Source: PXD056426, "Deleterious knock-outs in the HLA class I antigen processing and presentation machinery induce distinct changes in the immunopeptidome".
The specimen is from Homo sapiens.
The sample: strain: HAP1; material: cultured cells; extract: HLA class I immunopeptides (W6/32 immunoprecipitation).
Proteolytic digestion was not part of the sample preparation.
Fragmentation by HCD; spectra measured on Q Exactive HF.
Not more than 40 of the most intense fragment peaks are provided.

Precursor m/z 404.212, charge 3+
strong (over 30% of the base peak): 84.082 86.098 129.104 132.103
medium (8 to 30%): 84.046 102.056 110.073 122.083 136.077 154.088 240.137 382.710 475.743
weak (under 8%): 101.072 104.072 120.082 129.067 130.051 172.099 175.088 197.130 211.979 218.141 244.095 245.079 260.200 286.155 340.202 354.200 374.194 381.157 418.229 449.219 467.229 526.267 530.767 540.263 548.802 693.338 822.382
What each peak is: 132.103: y1, 354.200: b6²⁺, 382.710: b7²⁺, 418.229: b8²⁺, 475.743: b9²⁺, 540.263: b10²⁺, 822.382: y8-H2O, 240.137: b2-H2O, 374.194: b7-NH3²⁺, 467.229: b9-NH3²⁺, 129.067: int(GA), 244.095: int(GAD), 245.079: int(DE), 381.157: int(HGAD), 84.046: imm(E-H2O), 84.082: imm(K-NH3), 86.098: imm(L/I), 101.072: imm(Q), 102.056: imm(E), 110.073: imm(H)
Ranking:
1. KELQAHGADEL | 99%
Formula: C51H83N15O19; Calculated mass: 1209.5990 Da; Matched intensity: 69%; Cleavages seen: 5 of 10; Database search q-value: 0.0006; Protein: Actin-related protein 2/3 complex subunit 2 (ARPC2, O15144); Protein positions: 65-75; Observed mass: 1209.614 Da